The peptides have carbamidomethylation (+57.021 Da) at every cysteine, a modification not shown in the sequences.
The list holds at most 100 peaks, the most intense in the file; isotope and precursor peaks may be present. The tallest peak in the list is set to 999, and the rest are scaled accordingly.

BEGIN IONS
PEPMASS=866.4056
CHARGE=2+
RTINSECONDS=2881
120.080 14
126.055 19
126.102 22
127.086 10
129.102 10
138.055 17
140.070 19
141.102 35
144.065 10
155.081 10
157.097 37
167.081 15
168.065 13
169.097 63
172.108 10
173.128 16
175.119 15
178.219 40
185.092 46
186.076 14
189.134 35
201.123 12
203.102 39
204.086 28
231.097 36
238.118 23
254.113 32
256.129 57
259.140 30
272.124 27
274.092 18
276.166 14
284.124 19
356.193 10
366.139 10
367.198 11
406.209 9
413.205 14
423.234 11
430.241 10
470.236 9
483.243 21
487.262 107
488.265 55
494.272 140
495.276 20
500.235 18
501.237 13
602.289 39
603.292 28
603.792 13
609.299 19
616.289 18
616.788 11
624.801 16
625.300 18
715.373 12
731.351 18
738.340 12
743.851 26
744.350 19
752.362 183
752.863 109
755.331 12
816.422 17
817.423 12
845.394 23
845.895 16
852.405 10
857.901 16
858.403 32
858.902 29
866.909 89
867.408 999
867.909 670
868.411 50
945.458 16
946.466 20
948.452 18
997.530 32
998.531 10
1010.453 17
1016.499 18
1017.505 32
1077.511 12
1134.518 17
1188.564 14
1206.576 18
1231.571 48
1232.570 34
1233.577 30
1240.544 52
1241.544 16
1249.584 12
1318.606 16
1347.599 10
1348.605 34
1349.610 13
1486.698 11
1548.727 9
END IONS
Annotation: 157.097 (a2); 167.081 (b2-H2O); 175.119 (y1); 185.092 (b2); 238.118 (int GPT-H2O); 254.113 (b3-H2O); 256.129 (int GPT); 259.140 (y2-NH3); 272.124 (b3); 276.166 (y2); 356.193 (y3-NH3); 367.198 (b4-H2O); 413.205 (int PSLD); 430.241 (y4); 470.236 (y5-NH3); 487.262 (y5); 488.265 (y5 13C); 500.235 (b5); 501.237 (b5 13C); 602.289 (y6); 603.292 (y6 13C); 715.373 (y7); 816.422 (y8); 817.423 (y8 13C); 945.458 (y9); 1016.499 (y10); 1347.599 (y13)
Call: SPSLDSEAETLDGGPTR (0.99)
Formula: C70H114N20O31; Theoretical neutral mass: 1730.7959 Da; Mass error: +0.4 ppm; Matched intensity: 16%; Bonds covered: 13 of 16; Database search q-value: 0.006; Protein: Protein bassoon (Bsn, O88737); Position in protein: 1139-1155; Measured neutral mass: 1730.797 Da; Termini: one end was not made by the enzyme

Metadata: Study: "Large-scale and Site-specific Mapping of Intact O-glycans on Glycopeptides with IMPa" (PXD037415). The study's record names Homo sapiens and Mus musculus. The enzyme used for digestion was trypsin. Fragmentation: HCD; instrument: Orbitrap Fusion Lumos.